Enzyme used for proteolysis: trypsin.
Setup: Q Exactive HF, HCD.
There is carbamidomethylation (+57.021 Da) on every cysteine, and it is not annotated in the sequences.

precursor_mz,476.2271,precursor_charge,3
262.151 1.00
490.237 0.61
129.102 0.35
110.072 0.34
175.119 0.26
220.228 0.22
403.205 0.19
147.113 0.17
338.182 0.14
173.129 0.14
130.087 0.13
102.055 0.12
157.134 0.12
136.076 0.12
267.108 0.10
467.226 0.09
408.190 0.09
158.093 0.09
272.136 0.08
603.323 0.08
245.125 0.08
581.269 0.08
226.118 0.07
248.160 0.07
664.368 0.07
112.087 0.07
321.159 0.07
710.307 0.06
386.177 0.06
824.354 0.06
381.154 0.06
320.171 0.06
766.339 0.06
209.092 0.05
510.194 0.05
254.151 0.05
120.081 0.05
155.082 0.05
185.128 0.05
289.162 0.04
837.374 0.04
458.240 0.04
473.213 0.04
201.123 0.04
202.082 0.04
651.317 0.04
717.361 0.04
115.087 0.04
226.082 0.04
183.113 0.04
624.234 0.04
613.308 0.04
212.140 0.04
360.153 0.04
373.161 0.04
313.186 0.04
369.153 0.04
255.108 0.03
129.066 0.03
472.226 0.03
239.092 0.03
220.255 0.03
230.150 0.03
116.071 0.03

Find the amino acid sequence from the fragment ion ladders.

The precursor ion (m/z 476.2271, charge 3+) has a neutral mass of 1425.659 Da.

The y-ion series, read from the C-terminus, with a start of 19.018 (water plus a proton):
y1 175.119: +156.101 = R
y2 289.162: +114.043 = N
y3 403.205: +114.043 = N
y4 490.237: +87.032 = S
y5 603.323: +113.086 = L/I
y6 717.361: +114.038 = N
What is left from the last y ion to MH+: 709.31 = a stretch of undetermined residues

b ions: N-terminus first, starting mass one proton (1.007):
b2 201.123: +200.116 = a gap that may be L/I + S, or T + V (this step gives no order)
b3 338.182: +137.059 = H
b4 467.226: +129.044 = E
b5 581.269: +114.043 = N
b6 710.307: +129.038 = E
b7 824.354: +114.047 = N

That gives (200.116 Da)HENENLSNNR; these steps do not settle the rest. I and L are not distinguished.

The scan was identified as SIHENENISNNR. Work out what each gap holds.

- SI: calculated 200.116, observed 200.116
The peptide's calculated mass is 1425.660 Da.

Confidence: confident
Fragment annotation:
y1 175.119
y2 289.162
y3 403.205
y4 490.237
y5 603.323
y6 717.361
b2 201.123
b3 338.182
b4 467.226
b5 581.269
b6 710.307
b7 824.354
y1-NH3 158.093
y2-NH3 272.136
y3-NH3 386.177
y4-H2O 472.226
y4-NH3 473.213
b2-H2O 183.113
b3-H2O 320.171
a2 173.129
int(HEN) 381.154
int(HENE) 510.194
E immonium 102.055
H immonium 110.072
R-NH3 immonium 112.087